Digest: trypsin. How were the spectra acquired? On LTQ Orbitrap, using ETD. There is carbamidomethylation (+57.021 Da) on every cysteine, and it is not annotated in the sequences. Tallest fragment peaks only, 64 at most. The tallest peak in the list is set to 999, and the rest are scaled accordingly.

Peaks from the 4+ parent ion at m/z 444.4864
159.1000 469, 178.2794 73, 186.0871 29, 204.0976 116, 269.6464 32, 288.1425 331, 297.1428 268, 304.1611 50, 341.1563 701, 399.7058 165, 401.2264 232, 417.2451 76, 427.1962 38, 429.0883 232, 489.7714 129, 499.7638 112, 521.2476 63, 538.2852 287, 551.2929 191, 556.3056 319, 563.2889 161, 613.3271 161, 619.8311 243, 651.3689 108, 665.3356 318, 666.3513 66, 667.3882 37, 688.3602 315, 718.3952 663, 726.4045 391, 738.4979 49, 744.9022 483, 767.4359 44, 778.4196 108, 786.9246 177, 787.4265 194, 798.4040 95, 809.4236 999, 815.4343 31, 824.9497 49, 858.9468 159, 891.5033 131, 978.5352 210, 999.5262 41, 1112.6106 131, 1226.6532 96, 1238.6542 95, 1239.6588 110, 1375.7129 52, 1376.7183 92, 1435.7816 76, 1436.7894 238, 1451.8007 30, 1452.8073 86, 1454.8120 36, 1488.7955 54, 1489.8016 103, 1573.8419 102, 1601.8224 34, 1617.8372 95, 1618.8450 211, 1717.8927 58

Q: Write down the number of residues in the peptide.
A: It has 15 residues.

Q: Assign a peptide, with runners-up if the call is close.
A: EGHLPNLLSM(ox)IHIER
Chance of being right: 99%

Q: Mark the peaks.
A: c(14)++ 809.42, c(3)+ 341.16, z(12)++ 718.40, c(13)++ 744.90, z(1)+ 159.10, z(2)+ 288.14, z(9)++ 556.31, c(6)+ 665.34, c(12)++ 688.36, z(4)+ 538.29, c(11)++ 619.83, z(12)+H+ 1436.79, z(3)+ 401.23, c(9)+ 978.54, z(13)++ M+1 787.43, c(5)+ 551.29, z(13)++ 786.92, z(6)++ 399.71, c(10)++ 563.29, z(10)++ 613.33, z(9)+H+ 1112.61, c(8)+ 891.50, c(9)++ 489.77, c(2)+ 204.10, z(8)++ 499.76, c(11)+ M+1 1239.66, c(7)+ 778.42, z(5)+ 651.37, z(13)+H+ 1573.84, z(10)+H+ 1226.65, z(6)+ 798.40, c(11)+ 1238.65, c(14)+ 1617.84, z(12)+ 1435.78, y(3)+ 417.25, c(13)+ 1488.80, c(12)+ 1375.71, y(2)+ 304.16, z(8)+H+ 999.53, y(5)+ 667.39, z(4)++ 269.65, z(14)++ 815.43, y(12)+ 1451.80